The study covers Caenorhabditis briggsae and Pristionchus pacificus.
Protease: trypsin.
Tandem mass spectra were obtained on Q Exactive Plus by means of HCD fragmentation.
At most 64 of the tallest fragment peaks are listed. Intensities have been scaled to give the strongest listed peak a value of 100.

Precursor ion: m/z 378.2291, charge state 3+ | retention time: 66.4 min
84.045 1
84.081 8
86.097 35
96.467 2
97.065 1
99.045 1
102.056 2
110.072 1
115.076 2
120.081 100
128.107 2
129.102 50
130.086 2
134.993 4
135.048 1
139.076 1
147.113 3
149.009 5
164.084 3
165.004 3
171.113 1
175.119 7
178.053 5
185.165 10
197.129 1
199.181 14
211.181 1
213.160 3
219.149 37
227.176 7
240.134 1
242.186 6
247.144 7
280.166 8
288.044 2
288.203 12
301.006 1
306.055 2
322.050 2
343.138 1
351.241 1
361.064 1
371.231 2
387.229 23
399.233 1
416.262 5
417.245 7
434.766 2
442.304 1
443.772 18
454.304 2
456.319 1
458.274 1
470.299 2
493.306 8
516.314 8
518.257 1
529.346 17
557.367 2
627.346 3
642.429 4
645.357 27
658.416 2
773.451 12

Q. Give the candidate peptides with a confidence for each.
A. FVIKEVELR - confident

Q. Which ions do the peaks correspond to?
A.
ion	m/z
y1 +R	175.119
y2 +L	288.203
y3 +E	417.245
y4 +V	516.314
y5 +E	645.357
y6 +K	773.451
y6++	387.229
y7++ +I	443.772
y8++ +V	493.306
b2 +FV	247.144
y3-H2O	399.233
y5-H2O	627.346
y7-H2O++	434.766
a2	219.149
int. VI-CO	185.165
int. VI	213.160
int. IK	242.186
int. IKE	371.231
int. VIKE	470.299
Imm-E-H2O	84.045
Imm-K-NH3	84.081
Imm-L/I	86.097
Imm-E	102.056
Imm-F	120.081

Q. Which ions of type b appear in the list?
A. b2.